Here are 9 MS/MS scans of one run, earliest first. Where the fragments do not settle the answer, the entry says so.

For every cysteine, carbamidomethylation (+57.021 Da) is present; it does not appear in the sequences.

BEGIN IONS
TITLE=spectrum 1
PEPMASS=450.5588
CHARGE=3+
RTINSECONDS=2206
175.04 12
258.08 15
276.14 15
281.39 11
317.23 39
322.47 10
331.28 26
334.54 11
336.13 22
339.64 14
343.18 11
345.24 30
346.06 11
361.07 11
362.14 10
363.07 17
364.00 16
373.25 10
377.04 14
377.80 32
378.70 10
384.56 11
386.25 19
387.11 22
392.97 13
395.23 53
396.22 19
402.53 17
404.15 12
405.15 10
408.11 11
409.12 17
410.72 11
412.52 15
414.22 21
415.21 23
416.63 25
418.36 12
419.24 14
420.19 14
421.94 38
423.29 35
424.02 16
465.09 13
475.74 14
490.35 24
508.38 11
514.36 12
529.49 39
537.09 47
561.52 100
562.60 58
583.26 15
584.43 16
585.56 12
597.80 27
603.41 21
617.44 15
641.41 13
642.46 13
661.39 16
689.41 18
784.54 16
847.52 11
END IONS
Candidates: no reliable match

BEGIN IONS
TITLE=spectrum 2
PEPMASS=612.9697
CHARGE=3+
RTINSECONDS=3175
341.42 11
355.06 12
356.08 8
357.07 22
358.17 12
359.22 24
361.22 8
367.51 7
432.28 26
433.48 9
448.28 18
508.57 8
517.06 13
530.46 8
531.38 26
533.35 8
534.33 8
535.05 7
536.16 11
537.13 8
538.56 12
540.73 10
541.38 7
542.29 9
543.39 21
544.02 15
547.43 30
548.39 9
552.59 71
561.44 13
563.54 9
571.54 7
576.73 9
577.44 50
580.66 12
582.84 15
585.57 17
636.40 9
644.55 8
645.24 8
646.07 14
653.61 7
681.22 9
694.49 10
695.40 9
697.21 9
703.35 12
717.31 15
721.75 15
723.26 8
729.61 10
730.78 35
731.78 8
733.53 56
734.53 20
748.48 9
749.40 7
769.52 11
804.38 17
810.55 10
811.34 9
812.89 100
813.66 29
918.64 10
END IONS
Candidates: unidentified

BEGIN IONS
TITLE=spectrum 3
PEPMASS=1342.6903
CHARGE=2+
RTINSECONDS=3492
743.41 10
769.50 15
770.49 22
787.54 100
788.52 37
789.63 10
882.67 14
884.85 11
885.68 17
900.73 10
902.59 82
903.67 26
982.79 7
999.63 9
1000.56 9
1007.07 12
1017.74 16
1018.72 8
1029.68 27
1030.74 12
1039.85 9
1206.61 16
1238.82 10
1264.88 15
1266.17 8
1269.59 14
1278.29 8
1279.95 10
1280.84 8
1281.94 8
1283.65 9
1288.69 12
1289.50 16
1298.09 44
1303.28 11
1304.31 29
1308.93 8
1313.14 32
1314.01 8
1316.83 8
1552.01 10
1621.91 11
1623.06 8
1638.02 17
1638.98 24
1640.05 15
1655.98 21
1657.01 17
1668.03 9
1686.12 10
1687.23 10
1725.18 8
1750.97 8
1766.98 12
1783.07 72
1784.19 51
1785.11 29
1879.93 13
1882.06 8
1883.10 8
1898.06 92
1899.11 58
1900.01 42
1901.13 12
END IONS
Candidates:
1. ICGLQTKVESPQGLRDDTALNNVR	fairly confident, 90%
Chemical formula: C111H190N36O39S
Share of listed intensity explained: 56%
Backbone bonds with an ion: 5 of 23
Interpreted peaks:
787.54: y7+
902.59: y8+
1017.74: y9+
1655.98: y15+
900.73: b8+
1029.68: b9+
1668.03: b15+
1783.07: b16+
1898.06: b17+
770.49: y7-NH3+
999.63: y9-H2O+
1638.98: y15-NH3+
1766.98: y16-H2O+
882.67: b8-H2O+
788.52: y7+ iso1
903.67: y8+ iso1
1018.72: y9+ iso1
1030.74: b9+ iso1
1640.05: y15-NH3+ iso1
1657.01: y15+ iso1
1784.19: b16+ iso1
1899.11: b17+ iso1

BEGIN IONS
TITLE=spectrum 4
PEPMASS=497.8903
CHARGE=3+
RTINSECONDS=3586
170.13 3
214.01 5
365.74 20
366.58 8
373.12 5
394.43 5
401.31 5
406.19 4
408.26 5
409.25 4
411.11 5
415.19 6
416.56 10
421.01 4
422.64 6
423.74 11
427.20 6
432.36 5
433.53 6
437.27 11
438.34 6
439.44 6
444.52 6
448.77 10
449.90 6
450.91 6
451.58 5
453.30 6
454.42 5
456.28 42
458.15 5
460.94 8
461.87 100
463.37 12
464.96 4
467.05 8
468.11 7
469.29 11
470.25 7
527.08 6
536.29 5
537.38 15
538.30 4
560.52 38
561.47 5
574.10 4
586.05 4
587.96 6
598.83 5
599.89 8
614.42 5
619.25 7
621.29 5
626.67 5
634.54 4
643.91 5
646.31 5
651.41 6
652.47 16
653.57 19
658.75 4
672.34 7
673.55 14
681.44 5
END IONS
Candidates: no peptide assigned

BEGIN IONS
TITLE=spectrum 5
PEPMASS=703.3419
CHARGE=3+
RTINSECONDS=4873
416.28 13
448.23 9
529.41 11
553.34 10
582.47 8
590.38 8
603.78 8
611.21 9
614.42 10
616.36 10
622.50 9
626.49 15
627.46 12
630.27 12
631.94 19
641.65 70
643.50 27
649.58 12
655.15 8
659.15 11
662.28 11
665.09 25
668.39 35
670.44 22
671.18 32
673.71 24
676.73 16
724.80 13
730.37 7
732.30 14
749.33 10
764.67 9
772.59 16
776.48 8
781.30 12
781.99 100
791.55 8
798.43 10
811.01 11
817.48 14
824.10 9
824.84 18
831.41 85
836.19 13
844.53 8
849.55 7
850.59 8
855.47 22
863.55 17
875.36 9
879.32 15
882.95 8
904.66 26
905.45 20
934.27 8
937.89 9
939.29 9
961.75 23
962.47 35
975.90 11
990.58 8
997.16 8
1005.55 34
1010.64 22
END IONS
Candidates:
1. VSNM[Oxidation]VNADGLEVSWWKEK	confident, 99%
Chemical formula: C93H142N24O30S
Share of listed intensity explained: 26%
Backbone bonds with an ion: 8 of 17
Interpreted peaks:
590.38: y4+
776.48: y5+
863.55: y6+
962.47: y7+
831.41: y14++
904.66: y15++
961.75: y16++
641.65: y16+++
448.23: b4+
732.30: b7+

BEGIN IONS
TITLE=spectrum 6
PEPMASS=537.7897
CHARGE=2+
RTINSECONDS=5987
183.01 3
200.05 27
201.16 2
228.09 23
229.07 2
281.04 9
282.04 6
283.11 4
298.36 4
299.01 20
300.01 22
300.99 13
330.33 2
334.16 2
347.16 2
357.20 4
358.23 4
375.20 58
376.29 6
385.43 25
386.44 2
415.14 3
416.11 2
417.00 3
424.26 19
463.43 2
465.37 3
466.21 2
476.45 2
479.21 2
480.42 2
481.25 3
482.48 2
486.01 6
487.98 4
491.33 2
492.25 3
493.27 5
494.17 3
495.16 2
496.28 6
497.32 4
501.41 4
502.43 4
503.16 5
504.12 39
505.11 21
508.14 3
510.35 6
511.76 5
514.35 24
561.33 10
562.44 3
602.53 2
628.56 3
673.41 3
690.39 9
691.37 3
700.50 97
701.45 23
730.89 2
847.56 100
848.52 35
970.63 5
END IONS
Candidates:
1. NLFWEPLR	fairly confident, 85%
Chemical formula: C52H75N13O12
Share of listed intensity explained: 66%
Backbone bonds with an ion: 4 of 7
Interpreted peaks:
385.43: y3+
514.35: y4+
700.50: y5+
847.56: y6+
424.26: y6++
228.09: b2+
375.20: b3+
561.33: b4+
690.39: b5+
496.28: y4-H2O+
357.20: b3-H2O+
673.41: b5-NH3+
200.05: a2+
347.16: a3+
376.29: b3+ iso1
386.44: y3+ iso1
562.44: b4+ iso1
691.37: b5+ iso1
701.45: y5+ iso1
848.52: y6+ iso1

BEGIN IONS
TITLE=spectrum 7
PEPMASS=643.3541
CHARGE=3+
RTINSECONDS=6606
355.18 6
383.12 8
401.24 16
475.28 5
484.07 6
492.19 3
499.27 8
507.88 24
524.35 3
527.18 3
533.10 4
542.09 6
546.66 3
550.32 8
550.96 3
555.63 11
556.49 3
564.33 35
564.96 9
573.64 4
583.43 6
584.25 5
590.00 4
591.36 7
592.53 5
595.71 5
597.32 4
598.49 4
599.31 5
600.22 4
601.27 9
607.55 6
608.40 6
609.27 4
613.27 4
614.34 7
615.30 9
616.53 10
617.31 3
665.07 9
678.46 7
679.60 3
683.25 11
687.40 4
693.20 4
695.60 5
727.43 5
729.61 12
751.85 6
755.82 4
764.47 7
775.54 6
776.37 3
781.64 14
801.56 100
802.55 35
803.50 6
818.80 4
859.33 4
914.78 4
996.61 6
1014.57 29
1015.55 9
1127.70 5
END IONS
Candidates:
1. ETGITVNGNQIPLPFSLK	fairly confident, 90%
Chemical formula: C87H142N22O27
Share of listed intensity explained: 49%
Backbone bonds with an ion: 6 of 17
Interpreted peaks:
591.36: y5+
801.56: y7+
607.55: y11++
764.47: y14++
401.24: b4+
601.27: b6+
1014.57: b10+
507.88: b10++
1127.70: b11+
564.33: b11++
802.55: y7+ iso1
1015.55: b10+ iso1

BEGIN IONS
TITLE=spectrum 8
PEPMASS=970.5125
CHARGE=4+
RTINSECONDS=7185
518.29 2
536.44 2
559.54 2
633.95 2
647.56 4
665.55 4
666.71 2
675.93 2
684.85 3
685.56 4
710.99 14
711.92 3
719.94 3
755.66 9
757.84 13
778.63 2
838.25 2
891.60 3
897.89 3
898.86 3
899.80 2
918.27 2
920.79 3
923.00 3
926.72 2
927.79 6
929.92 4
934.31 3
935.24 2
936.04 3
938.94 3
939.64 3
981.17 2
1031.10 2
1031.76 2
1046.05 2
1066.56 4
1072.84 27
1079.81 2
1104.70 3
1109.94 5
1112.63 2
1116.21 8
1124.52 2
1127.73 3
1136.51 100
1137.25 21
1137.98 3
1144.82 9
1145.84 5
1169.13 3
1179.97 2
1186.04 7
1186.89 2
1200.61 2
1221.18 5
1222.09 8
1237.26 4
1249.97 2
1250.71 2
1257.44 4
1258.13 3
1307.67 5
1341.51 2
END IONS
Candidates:
1. TASYLEPYDLLTAAVPITDTLYVM[Oxidation]LKIEGQHQLR	fairly confident, 90%
Chemical formula: C176H280N42O54S
Share of listed intensity explained: 37%
Backbone bonds with an ion: 3 of 33
Interpreted peaks:
1136.51: y19++
757.84: y19+++
1221.18: y21++
755.66: b14++
518.29: b5-H2O+
1116.21: b21-H2O++

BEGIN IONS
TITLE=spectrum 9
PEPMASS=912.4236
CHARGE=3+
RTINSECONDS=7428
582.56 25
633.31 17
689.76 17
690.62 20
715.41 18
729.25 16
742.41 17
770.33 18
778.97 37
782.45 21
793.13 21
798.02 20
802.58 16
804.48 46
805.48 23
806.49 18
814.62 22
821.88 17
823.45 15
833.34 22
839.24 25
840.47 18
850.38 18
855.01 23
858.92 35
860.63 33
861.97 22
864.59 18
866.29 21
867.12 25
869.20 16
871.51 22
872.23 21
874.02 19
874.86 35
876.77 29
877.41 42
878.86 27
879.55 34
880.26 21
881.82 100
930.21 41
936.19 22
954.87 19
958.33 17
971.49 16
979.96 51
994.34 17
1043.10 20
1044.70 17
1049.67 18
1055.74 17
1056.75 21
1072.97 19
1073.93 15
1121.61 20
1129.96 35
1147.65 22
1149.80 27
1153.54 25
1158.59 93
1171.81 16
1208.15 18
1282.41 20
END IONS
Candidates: unassigned

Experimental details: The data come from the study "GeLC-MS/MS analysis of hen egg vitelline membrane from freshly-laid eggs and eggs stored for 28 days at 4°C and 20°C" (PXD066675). Material from Gallus gallus was analysed. The study asks how the proteome of the hen egg vitelline membrane changes during 28 days of egg storage at 4 °C and at 20 °C. Membranes from freshly laid eggs and from stored eggs were pooled (six pools of four eggs per condition) and analysed by label-free GeLC-MS/MS in technical triplicate. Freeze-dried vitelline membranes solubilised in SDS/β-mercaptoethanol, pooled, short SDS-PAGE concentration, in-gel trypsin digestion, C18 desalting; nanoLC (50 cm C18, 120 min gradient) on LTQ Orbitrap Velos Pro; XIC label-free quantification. The sample was digested using trypsin. Spectra were acquired on LTQ Orbitrap Velos. MS2 resolution: low (0.5 m/z tolerance).